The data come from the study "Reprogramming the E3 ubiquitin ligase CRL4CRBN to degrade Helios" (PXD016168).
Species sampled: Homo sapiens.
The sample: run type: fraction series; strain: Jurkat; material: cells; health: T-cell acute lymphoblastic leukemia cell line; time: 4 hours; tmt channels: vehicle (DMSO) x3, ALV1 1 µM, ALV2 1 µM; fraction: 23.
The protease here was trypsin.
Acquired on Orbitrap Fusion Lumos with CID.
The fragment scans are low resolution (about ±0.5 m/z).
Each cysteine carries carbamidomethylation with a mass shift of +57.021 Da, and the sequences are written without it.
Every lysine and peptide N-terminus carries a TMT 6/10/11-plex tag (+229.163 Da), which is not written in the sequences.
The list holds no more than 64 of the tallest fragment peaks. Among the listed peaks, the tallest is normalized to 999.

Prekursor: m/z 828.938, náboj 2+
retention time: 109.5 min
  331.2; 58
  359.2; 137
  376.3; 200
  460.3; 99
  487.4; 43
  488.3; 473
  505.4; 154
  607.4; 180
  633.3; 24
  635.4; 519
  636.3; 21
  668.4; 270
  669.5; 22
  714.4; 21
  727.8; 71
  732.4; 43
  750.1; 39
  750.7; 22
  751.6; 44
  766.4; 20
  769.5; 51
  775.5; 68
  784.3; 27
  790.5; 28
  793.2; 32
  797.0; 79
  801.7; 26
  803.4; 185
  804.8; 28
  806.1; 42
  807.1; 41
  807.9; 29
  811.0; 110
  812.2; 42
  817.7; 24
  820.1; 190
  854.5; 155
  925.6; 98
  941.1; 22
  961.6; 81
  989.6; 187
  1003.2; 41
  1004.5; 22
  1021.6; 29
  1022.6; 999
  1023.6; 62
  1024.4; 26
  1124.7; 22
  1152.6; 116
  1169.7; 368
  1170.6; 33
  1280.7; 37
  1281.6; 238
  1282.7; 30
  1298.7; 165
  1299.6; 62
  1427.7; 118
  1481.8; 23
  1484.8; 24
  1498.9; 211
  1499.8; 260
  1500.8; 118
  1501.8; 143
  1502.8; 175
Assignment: EEFPAWYEK
ID confidence: 99%
Chemical formula: C74[13C]8H115N13[15N]2O21 | Share of listed intensity explained: 73% | Bond coverage: 8 of 8 | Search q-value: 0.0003 | Organism: Homo sapiens | Residues the ladder does not order: none
Marked peaks: 376.3 y1; 505.4 y2; 668.4 y3; 854.5 y4; 925.6 y5; 1022.6 y6; 1169.7 y7; 1298.7 y8; 359.2 b1; 488.3 b2; 635.4 b3; 732.4 b4; 803.4 b5; 989.6 b6; 1152.6 b7; 1281.6 b8; 487.4 y2-H2O; 1004.5 y6-H2O; 1280.7 y8-H2O; 714.4 b4-H2O; 331.2 a1; 460.3 a2; 607.4 a3; 775.5 a5; 961.6 a6; 1124.7 a7; 820.1 precursor-H2O++; 636.3 b3 isotope; 669.5 y3 isotope; 1023.6 y6 isotope; 1170.6 y7 isotope; 1282.7 b8 isotope; 1299.6 y8 isotope